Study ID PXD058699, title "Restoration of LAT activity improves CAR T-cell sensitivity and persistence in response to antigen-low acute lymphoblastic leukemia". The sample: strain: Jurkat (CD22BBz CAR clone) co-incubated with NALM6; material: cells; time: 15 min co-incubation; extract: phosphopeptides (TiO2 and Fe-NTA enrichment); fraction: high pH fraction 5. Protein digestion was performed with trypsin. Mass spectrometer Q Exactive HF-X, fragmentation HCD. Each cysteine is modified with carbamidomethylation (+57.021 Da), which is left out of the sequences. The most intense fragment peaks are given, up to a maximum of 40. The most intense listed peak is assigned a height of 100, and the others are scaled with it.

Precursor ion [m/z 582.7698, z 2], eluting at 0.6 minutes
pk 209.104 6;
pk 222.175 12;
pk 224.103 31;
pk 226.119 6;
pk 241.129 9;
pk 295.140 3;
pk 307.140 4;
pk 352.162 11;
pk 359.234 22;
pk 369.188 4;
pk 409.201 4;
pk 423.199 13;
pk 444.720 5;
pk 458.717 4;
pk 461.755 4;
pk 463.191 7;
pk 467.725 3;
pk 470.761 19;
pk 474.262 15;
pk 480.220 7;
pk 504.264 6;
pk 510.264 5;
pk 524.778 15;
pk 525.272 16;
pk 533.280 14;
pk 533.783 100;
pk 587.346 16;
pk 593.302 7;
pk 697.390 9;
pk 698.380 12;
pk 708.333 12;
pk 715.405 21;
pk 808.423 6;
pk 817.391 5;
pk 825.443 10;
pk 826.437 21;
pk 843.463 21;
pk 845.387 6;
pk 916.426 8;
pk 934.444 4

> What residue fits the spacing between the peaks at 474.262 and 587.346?
A residue mass of 113.084, that of leucine or isoleucine (L/I), matches the observed gap of 113.084.

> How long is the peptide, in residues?
The peptide has 10 residues.

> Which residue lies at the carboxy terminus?
Lysine, i.e. K.

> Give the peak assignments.
y2: 222.175
y3: 359.234
y4: 474.262
y5: 587.346
y6: 715.405
y7: 843.463
y8++: 470.761
y6-H2O: 697.390
y6-NH3: 698.380
y7-NH3: 826.437
y8-H2O++: 461.755
b3-H3PO4: 224.103
b4-H3PO4: 352.162
b5-H3PO4: 480.220
b6-H3PO4: 593.302
b7-H3PO4: 708.333
b8-H3PO4: 845.387
b8-H3PO4++: 423.199
b9-H3PO4: 916.426
b9-H3PO4++: 458.717
prec-H3PO4++: 533.783
int(HA): 209.104
int(PQ): 226.119

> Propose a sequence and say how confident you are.
* GS[Phospho]PQQIDHAK[Label:2H(4)] - very high, 99%